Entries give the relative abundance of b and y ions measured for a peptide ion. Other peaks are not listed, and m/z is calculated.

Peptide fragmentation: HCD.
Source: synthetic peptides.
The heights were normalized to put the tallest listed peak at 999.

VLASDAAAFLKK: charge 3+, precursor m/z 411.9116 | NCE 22
511.287 (999)[y(10)^2]  567.830 (360)[y(11)^2]
213.160 (150)[b(2)]  475.769 (140)[y(9)^2]
606.397 (60)[y(5)]  677.434 (60)[y(6)]
863.499 (50)[y(8)]  432.253 (40)[y(8)^2]
535.360 (40)[y(4)]  748.472 (40)[y(7)]
950.531 (40)[y(9)]  147.113 (30)[y(1)]
374.739 (20)[y(7)^2]  275.208 (10)[y(2)]
303.702 (10)[y(5)^2]  388.292 (10)[y(3)]
557.293 (10)[b(6)]

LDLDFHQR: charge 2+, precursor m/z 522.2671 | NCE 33
702.332 (999)[y(5)]  587.305 (899)[y(4)]
229.118 (779)[b(2)]  408.212 (769)[y(6)^2]
815.416 (649)[y(6)]  930.443 (649)[y(7)]
440.236 (480)[y(3)]  465.725 (480)[y(7)^2]
175.119 (470)[y(1)]  303.178 (390)[y(2)]
294.156 (280)[y(4)^2]  351.670 (220)[y(5)^2]
457.229 (150)[b(4)]  342.202 (50)[b(3)]
604.298 (30)[b(5)]  741.357 (30)[b(6)]
869.415 (30)[b(7)]

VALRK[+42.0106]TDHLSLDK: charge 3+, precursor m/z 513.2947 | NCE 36
482.272 (999)[b(8)^2]  826.478 (889)[b(7)]
719.904 (500)[y(12)^2]  582.330 (470)[b(10)^2]
147.113 (450)[y(1)]  462.256 (420)[y(4)]
262.140 (410)[y(2)]  538.814 (300)[b(9)^2]
696.386 (300)[b(12)^2]  963.537 (270)[b(8)]
575.340 (260)[y(5)]  171.113 (160)[b(2)]
684.386 (150)[y(11)^2]  375.224 (140)[y(3)]
356.703 (130)[y(6)^2]  712.399 (130)[y(6)]
711.451 (90)[b(6)]  440.298 (70)[b(4)]
638.872 (60)[b(11)^2]  413.743 (50)[b(7)^2]
610.404 (40)[b(5)]  627.844 (30)[y(10)^2]
1098.579 (20)[y(9)]  284.197 (10)[b(3)]
549.793 (10)[y(9)^2]  928.473 (10)[y(8)]

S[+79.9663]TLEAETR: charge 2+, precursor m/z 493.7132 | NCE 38
605.289 (999)[y(5)]  476.246 (559)[y(4)]
718.373 (220)[y(6)]  276.167 (200)[y(2)]
175.119 (190)[y(1)]  405.209 (120)[y(3)]
819.421 (60)[y(7)]  269.053 (30)[b(2)]
382.137 (10)[b(3)]

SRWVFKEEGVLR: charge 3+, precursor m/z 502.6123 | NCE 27
676.357 (999)[b(5)]  702.378 (955)[y(6)]
573.336 (821)[y(5)]  444.293 (644)[y(4)]
529.288 (555)[b(4)]  467.251 (511)[b(7)^2]
804.452 (311)[b(6)]  531.772 (266)[b(8)^2]
415.740 (222)[y(7)^2]  288.203 (178)[y(2)]
830.473 (178)[y(7)]  175.119 (133)[y(1)]
489.274 (89)[y(8)^2]  244.140 (67)[b(2)]
387.271 (67)[y(3)]  430.220 (67)[b(3)]
631.848 (67)[y(10)^2]  351.693 (44)[y(6)^2]
402.729 (44)[b(6)^2]  977.541 (44)[y(8)]
538.809 (22)[y(9)^2]  560.283 (22)[b(9)^2]
609.817 (22)[b(10)^2]  666.359 (22)[b(11)^2]

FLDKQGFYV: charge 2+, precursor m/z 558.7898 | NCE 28
856.420 (999)[y(7)]  836.430 (749)[b(7)]
281.150 (529)[y(2)]  261.160 (280)[b(2)]
118.086 (250)[y(1)]  999.493 (240)[b(8)]
969.504 (200)[y(8)]  689.362 (150)[b(6)]
741.393 (130)[y(6)]  376.187 (70)[b(3)]
632.340 (70)[b(5)]  418.719 (60)[b(7)^2]
613.298 (50)[y(5)]  485.256 (40)[y(8)^2]
504.282 (30)[b(4)]  500.250 (20)[b(8)^2]
428.218 (10)[y(3)]

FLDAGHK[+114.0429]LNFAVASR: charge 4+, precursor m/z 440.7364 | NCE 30
432.257 (999)[y(4)]  333.188 (709)[y(3)]
503.294 (250)[y(5)]  261.160 (140)[b(2)]
175.119 (130)[y(1)]  262.151 (110)[y(2)]
650.362 (60)[y(6)]  376.187 (50)[b(3)]
764.405 (40)[y(7)]  216.632 (30)[y(4)^2]
442.225 (30)[b(7)^2]  498.767 (30)[b(8)^2]
555.788 (30)[b(9)^2]  629.322 (30)[b(10)^2]
657.357 (20)[y(11)^2]  692.876 (20)[y(12)^2]
750.389 (20)[y(13)^2]  793.410 (20)[b(14)^2]
883.442 (20)[b(7)]  628.847 (10)[y(10)^2]
641.304 (10)[b(6)]  664.841 (10)[b(11)^2]
996.526 (10)[b(8)]  1110.569 (10)[b(9)]

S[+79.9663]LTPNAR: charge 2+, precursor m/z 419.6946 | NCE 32
457.252 (999)[y(4)]  360.199 (280)[y(3)]
558.299 (240)[y(5)]  175.119 (160)[y(1)]
229.130 (160)[y(4)^2]  246.156 (120)[y(2)]
281.090 (60)[b(2)]  382.137 (40)[b(3)]
279.653 (30)[y(5)^2]  671.383 (10)[y(6)]